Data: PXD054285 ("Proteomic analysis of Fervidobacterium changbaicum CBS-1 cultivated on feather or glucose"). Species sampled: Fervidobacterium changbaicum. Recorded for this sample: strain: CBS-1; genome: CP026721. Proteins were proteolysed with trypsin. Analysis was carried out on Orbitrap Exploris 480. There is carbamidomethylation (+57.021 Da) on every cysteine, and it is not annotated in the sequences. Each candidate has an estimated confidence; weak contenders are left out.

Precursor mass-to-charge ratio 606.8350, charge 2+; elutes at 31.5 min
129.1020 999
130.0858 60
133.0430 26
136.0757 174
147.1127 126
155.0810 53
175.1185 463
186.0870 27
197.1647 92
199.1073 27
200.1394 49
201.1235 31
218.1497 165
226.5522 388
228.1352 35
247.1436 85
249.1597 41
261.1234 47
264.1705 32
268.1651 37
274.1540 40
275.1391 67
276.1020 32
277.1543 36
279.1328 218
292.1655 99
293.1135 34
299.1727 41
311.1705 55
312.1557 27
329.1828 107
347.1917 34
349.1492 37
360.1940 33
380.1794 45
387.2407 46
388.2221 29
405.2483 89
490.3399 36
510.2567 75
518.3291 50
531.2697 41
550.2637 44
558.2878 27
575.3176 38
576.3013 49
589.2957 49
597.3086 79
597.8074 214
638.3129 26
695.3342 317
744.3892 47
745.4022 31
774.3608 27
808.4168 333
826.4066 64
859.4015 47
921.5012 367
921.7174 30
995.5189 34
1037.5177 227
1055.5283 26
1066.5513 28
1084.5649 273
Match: KYIIGQYEAK
Estimated confidence: very strong
Chemical formula: C57H89N13O16; Calculated monoisotopic mass: 1211.6550 Da; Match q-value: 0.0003; Protein: ATP-dependent protease ATPase subunit HslU (hslU, A0ABX5QTI0); Species: Fervidobacterium changbaicum
Peaks accounted for:
129.1020 999 y1-18
130.0858 60 y1-17
133.0430 26 ?
136.0757 174 Imm-Y
147.1127 126 y1
155.0810 53 ?
175.1185 463 ?
186.0870 27 ?
197.1647 92 ?
199.1073 27 ?
200.1394 49 y2-18
201.1235 31 y2-17
218.1497 165 y2
226.5522 388 ?
228.1352 35 ?
247.1436 85 ?
249.1597 41 ?
261.1234 47 ?
264.1705 32 a2
268.1651 37 ?
274.1540 40 b2-18
275.1391 67 b2-17
276.1020 32 ?
277.1543 36 ?
279.1328 218 ?
292.1655 99 b2
293.1135 34 ?
299.1727 41 internal-IGQ
311.1705 55 ?
312.1557 27 ?
329.1828 107 y3-18
347.1917 34 y3
349.1492 37 internal-GQY
360.1940 33 ?
380.1794 45 ?
387.2407 46 b3-18
388.2221 29 b3-17
405.2483 89 b3
490.3399 36 a4
510.2567 75 y4
518.3291 50 b4
531.2697 41 ?
550.2637 44 ?
558.2878 27 ?
575.3176 38 ?
576.3013 49 ?
589.2957 49 ?
597.3086 79 ?
597.8074 214 ?
638.3129 26 y5
695.3342 317 y6
744.3892 47 ?
745.4022 31 ?
774.3608 27 ?
808.4168 333 y7
826.4066 64 ?
859.4015 47 ?
921.5012 367 y8
921.7174 30 ?
995.5189 34 b8
1037.5177 227 ?
1055.5283 26 ?
1066.5513 28 b9
1084.5649 273 y9